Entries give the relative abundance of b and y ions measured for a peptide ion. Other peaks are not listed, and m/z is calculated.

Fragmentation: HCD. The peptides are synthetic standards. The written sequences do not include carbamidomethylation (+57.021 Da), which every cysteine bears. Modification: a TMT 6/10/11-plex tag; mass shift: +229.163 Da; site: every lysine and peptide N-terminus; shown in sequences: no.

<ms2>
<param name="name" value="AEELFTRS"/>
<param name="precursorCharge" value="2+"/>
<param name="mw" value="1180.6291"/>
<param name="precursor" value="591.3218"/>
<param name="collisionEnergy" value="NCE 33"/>
<mz>106.050 262.151 301.207 363.199 430.250 510.267 538.801 559.292 623.351 672.377 752.394 819.445 881.436 920.493</mz>
<h>2 6 20 7 26 7 100 64 38 69 19 44 15 14</h>
<annotation>"y1" "y2" "b1" "y3" "b2" "y4" "b7^2" "b3" "y5" "b4" "y6" "b5" "y7" "b6"</annotation>
</ms2>

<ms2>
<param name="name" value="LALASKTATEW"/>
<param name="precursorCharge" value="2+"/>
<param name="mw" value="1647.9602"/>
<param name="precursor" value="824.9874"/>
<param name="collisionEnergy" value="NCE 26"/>
<mz>205.097 343.254 414.291 521.855 527.375 572.379 598.413 607.897 658.421 685.445 722.942 964.530 1051.562 1122.599 1235.683 1306.720</mz>
<h>2 24 19 10 16 11 12 19 22 5 100 5 9 13 5 8</h>
<annotation>"y1" "b1" "b2" "b6^2" "b3" "b7^2" "b4" "b8^2" "b9^2" "b5" "b10^2" "y6" "y7" "y8" "y9" "y10"</annotation>
</ms2>

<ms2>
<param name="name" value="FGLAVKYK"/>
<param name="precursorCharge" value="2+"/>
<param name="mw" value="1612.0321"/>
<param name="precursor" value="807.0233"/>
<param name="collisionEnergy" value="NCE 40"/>
<mz>376.276 377.239 434.260 533.855 537.857 539.339 547.344 590.397 618.381 618.908 619.389 717.450 896.597 995.665 1066.703 1074.708 1179.786 1236.808</mz>
<h>58 46 59 6 13 53 64 15 100 6 27 45 51 33 34 39 9 33</h>
<annotation>"y1" "b1" "b2" "y5^2" "b6^2" "y2" "b3" "y6^2" "b4" "y7^2" "b7^2" "b5" "y3" "y4" "y5" "b6" "y6" "y7"</annotation>
</ms2>

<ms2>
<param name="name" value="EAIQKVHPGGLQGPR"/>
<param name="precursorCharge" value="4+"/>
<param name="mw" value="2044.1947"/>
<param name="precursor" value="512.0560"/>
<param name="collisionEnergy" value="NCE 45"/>
<mz>175.119 229.130 272.172 329.193 359.213 391.219 430.250 457.252 473.622 492.629 514.829 543.334 564.363 570.336 627.357 632.893 671.393 684.379 781.432 918.490 1017.559 1028.651</mz>
<h>15 1 6 13 24 5 53 12 1 2 100 37 23 5 19 7 24 81 52 3 1 2</h>
<annotation>"y1" "y4^2" "y2" "y3" "b1" "y8^2" "b2" "y4" "b9^3" "b10^3" "b5^2" "b3" "b6^2" "y5" "y6" "b7^2" "b4" "y7" "y8" "y9" "y10" "b5"</annotation>
</ms2>